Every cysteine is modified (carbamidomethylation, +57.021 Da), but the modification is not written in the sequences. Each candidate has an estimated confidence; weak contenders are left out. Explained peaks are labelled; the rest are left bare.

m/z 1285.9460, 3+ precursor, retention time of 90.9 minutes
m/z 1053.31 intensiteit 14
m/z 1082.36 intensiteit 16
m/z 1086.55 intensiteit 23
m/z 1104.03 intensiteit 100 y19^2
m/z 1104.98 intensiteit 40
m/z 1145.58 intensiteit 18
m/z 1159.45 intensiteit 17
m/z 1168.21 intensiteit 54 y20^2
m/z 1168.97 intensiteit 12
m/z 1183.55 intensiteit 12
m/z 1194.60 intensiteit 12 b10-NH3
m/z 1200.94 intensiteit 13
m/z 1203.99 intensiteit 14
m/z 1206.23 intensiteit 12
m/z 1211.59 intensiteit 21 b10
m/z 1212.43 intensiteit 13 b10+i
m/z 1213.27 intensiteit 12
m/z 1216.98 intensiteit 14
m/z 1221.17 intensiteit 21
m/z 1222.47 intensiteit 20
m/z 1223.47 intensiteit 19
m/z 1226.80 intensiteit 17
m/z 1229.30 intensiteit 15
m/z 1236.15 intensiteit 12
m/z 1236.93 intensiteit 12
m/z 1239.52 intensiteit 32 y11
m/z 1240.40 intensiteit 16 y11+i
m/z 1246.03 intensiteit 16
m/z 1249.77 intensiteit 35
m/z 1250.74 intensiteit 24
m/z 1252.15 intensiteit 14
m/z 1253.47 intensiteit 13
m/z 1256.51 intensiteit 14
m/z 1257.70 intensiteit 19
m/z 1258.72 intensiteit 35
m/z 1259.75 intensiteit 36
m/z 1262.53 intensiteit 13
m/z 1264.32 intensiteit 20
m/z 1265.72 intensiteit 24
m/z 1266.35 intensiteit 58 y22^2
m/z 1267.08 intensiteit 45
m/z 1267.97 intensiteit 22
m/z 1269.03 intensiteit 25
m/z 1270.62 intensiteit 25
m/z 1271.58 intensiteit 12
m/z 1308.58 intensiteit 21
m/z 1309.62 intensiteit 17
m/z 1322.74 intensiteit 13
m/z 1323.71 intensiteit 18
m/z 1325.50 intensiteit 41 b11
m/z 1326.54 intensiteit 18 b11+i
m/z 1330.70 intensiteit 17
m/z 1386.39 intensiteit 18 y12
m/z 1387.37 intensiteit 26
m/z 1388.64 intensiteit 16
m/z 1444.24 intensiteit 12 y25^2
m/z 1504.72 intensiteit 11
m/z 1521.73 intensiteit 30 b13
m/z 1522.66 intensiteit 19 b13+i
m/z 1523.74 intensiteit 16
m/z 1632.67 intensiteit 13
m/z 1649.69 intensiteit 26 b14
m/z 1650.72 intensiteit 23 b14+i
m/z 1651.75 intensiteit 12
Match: QLETVRELLENPVQPINDMSYFGCLDSVMENSK
Conf.: 0.90
Not ruled out: none
Modifications: only the fixed ones
Elemental formula: C165H263N43O57S3
Stretches of unproven order: Q1-L8, L9-E10, P12-V13, P15-Y21, G23-K33

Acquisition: Protease for the digest: trypsin. Ion dissociation was performed by CID. Low-resolution MS/MS; allow 0.5 m/z on fragment masses.